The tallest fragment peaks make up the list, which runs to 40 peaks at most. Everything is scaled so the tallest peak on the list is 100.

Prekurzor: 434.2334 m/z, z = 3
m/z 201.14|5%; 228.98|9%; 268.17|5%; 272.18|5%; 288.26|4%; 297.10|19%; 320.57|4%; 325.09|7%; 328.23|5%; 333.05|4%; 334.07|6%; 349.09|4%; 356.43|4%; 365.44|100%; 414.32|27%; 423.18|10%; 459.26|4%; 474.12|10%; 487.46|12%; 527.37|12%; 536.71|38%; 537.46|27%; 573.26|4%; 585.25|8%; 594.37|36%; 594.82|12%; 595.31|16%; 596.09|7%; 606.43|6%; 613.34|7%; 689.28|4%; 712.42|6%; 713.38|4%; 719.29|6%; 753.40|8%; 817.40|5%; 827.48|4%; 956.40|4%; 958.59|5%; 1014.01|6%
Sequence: LDVEDVRGIER, almost certain, 99%
PTMs: none | Error: +0.1 ppm | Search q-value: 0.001
Ion assignments: y4 (474.12); y6²⁺ (365.44); y7²⁺ (423.18); y8²⁺ (487.46); y9²⁺ (536.71); y10²⁺ (594.37); b2 (228.98); b3 (328.23); b7²⁺ (414.32); y5-NH3 (613.34); y6-NH3 (712.42); y10-H2O²⁺ (585.25); a2 (201.14)

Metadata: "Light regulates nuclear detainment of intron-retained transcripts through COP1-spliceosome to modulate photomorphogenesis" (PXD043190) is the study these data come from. Species sampled: Arabidopsis thaliana. Sample conditions: genotype: DCS5 overexpression (YFP tag); treatment: immunoprecipitation bait DCS5 (YFP tag). Proteolytic enzyme: trypsin. For these measurements the instrument was Orbitrap Fusion and fragmentation was done by HCD. Fragment tolerance: 0.5 m/z.